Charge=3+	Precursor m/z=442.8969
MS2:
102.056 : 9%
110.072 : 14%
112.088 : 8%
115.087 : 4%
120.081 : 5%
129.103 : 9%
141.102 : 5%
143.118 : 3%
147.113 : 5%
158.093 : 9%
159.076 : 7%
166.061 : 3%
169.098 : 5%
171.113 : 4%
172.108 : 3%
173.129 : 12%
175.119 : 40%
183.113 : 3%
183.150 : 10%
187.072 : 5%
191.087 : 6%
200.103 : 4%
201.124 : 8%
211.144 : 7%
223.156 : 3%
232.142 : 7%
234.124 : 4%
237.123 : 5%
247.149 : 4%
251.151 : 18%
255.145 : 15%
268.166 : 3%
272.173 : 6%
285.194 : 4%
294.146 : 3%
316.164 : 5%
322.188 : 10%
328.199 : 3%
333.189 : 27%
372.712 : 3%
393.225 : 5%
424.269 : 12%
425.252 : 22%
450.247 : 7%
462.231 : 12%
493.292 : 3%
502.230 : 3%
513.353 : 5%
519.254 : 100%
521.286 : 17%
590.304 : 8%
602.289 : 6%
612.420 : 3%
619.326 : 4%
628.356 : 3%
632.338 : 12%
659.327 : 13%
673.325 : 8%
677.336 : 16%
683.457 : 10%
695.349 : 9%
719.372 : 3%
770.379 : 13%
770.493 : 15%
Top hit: LHAAGASSLGEGTR
Confidence in the match: 0.99
Monoisotopic mass: 1325.6688 Da
Intensity explained: 63%
Cleavages seen: 11 of 13
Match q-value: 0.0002
Source protein: Preprotein translocase subunit SecA (SRIMR7_19080, A0ABY3Z1X5)
Location: 243-256
Protein's organism: Streptomyces rimosus
Neutral mass: 1325.669 Da
Order not shown by the fragments: L1-H2, G12-T13
Fragment ions: immonium E (102.056), immonium H (110.072), immonium R-NH3 (112.088), LG-CO internal (143.118), y(1)-NH3+ (158.093), AS internal (159.076), LG internal (171.113), SL-CO internal (173.129), y(1)+ (175.119), SL-H2O internal (183.113), GE internal (187.072), AAG internal (200.103), SL internal (201.124), a(2)+ (223.156), b(2)+ (251.151), y(3)-NH3+ (316.164), b(3)+ (322.188), y(3)+ (333.189), b(4)+ (393.225), b(5)+ (450.247), y(4)+ (462.231), a(6)+ (493.292), y(5)-NH3+ (502.230), y(5)+ (519.254), b(6)+ (521.286), b(7)-H2O+ (590.304), y(6)+ (632.338), b(8)-H2O+ (677.336), b(8)+ (695.349), y(7)+ (719.372)

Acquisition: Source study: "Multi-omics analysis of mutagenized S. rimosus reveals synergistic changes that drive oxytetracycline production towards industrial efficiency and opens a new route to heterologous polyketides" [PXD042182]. The sample is from Streptomyces rimosus subsp. rimosus. Sample details: material: cells. Peptides were produced with trypsin as the protease. Run on Q Exactive HF. These are deconvoluted peaks, so an ion of higher charge, the precursor included, can appear at its 1+ m/z.